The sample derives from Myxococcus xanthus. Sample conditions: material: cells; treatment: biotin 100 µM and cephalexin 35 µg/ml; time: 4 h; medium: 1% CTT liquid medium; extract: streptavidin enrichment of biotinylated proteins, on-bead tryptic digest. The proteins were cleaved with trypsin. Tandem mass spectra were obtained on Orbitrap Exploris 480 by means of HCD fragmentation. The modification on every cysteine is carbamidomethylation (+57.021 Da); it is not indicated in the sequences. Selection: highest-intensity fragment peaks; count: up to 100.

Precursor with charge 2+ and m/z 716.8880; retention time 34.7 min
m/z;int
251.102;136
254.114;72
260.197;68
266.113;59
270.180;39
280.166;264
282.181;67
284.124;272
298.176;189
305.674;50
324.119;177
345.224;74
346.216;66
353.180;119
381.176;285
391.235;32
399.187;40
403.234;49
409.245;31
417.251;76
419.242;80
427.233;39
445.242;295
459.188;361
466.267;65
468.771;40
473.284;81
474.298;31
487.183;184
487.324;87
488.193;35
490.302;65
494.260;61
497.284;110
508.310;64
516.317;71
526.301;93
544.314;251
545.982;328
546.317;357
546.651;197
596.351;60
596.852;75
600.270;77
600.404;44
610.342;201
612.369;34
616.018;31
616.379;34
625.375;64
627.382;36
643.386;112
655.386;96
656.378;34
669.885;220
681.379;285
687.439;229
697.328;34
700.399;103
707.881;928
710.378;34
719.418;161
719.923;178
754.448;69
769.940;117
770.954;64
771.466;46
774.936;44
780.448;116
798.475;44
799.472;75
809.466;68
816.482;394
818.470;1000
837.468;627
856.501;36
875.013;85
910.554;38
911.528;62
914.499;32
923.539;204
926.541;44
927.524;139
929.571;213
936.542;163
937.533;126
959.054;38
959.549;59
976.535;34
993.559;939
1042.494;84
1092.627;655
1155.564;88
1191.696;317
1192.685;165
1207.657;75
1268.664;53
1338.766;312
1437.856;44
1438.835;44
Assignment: QPDYLESLGGLLK
Conf.: very high
Lower-ranked matches: -
Explained intensity: 23%
Cleavages seen: 8 of 12
Taxon: Myxococcus xanthus
Precursor neutral mass: 1431.761 Da
Identified fragments: y2 (260.197), b3-NH3 (324.119), b4-NH3 (487.183), y5 (487.324), b5-NH3 (600.270), y6 (600.404), y7 (687.439), prec-H2O^2 (707.881), y8-H2O (798.475), y8 (816.482), y9 (929.571), b10-H2O (1042.494), y10 (1092.627), b11-H2O (1155.564), y11 (1207.657), b12-H2O (1268.664)
Likely also present: ETAPLPTVFVVGVGVAHQGLR [z=3] - y3 (345.224), b4 (399.187), y4 (473.284), y5 (610.342), y6 (681.379), y7 (780.448), y8 (837.468), y9 (936.542), y10 (993.559), y12 (1191.696), y13 (1338.766)